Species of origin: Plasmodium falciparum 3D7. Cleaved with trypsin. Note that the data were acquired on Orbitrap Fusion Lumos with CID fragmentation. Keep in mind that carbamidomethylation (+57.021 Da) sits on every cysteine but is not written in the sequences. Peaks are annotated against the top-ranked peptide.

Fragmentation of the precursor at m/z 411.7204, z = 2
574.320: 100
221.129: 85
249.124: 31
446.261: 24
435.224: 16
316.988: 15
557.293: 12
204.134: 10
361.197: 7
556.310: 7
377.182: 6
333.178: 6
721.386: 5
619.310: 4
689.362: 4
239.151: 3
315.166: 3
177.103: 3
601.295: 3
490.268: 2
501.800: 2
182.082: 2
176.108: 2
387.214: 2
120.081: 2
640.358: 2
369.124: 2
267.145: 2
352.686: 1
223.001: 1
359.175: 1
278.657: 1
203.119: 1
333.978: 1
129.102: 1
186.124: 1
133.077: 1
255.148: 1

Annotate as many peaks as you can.
204.134: y2, 333.178: y3, 446.261: y4, 574.320: y5, 721.386: y6, 361.197: y6(2+), 249.124: b2, 377.182: b3, 490.268: b4, 619.310: b5, 129.102: y1-H2O, 186.124: y2-H2O, 315.166: y3-H2O, 556.310: y5-H2O, 557.293: y5-NH3, 278.657: y5-H2O(2+), 352.686: y6-NH3(2+), 359.175: b3-H2O, 601.295: b5-H2O, 221.129: a2, 120.081: imm F

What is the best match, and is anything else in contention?
1. TFQLEGK, 0.99

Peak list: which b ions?
b2, b3, b4 and b5.

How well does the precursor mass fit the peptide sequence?
The m/z should be 411.7214 in theory, so the error is -2.5 ppm.

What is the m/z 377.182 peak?
The ion at m/z 377.182 is b3, corresponding to the first 3 residues (TFQ), charge 1+.